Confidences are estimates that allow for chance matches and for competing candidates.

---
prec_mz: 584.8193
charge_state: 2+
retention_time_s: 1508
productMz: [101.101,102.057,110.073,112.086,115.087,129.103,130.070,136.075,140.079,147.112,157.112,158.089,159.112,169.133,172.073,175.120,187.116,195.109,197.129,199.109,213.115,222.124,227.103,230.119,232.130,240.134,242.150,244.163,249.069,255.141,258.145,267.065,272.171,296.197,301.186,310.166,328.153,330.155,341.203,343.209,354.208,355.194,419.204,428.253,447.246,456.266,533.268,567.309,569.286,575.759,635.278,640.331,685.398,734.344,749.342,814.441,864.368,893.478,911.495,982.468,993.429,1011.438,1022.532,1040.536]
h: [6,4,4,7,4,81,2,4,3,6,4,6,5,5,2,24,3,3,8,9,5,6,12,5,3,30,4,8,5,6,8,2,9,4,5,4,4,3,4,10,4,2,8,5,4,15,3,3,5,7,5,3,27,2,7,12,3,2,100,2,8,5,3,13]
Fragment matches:
- 175.120: y1 +R
- 272.171: y2 +P
- 343.209: y3 +A
- 685.398: y6 +TQL
- 814.441: y7 +E
- 911.495: y8 +P
- 1040.536: y9 +E
- 258.145: b2 +KE
- 355.194: b3 +P
- 893.478: y8-H2O
- 447.246: y8-H2O++
- 1022.532: y9-H2O
- 240.134: b2-H2O
- 199.109: internal EP-CO
- 227.103: internal EP
- 242.150: internal QL
- 640.331: internal PETQLA
- 112.086: imm(R-NH3)
Candidate: KEPETQLAPR [99%]
Modifications: none
Explained intensity: 49%
Backbone bonds with an ion: 7 of 9
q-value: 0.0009
Observed mass: 1167.624 Da

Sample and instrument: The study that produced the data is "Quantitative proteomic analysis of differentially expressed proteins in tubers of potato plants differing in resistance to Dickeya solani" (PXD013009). Taxon: Solanum tuberosum. Experimental condition: material: tuber tissue. The digesting enzyme was trypsin. The spectra were recorded on Q Exactive.